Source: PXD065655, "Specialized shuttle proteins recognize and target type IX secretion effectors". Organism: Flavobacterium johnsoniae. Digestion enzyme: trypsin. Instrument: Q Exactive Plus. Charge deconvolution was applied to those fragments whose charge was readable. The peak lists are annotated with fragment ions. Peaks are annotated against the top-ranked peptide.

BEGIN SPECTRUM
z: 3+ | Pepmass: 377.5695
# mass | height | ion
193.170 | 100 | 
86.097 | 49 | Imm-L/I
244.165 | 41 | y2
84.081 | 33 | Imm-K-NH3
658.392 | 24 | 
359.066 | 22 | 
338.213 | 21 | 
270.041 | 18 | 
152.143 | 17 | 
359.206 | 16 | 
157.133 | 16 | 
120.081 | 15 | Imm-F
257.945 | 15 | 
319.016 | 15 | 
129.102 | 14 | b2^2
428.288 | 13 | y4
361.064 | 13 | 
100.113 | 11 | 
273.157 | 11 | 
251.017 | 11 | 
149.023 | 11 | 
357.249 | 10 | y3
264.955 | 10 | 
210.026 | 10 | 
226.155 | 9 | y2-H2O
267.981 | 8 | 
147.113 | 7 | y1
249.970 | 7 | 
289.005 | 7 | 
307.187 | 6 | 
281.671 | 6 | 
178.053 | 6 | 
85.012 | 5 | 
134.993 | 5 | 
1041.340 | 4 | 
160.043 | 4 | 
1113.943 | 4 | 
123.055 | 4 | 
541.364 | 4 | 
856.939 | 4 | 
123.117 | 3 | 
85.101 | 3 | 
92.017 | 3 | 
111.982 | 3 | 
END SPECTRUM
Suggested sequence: KKEGFLALPK
Chance of being right: 0.99
Elemental formula: C54H91N13O13
Error: +0.7 ppm
Matched intensity: 31%
Cleavages seen: 5 of 9
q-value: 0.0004
From protein: Beta-glucosidase (SAMN05444388_104193, A0A1M5MJ24)
Residues: 490-499
Taxon: Flavobacterium johnsoniae
Measured neutral mass: 1129.687 Da
Stretches of unproven order: E3-L6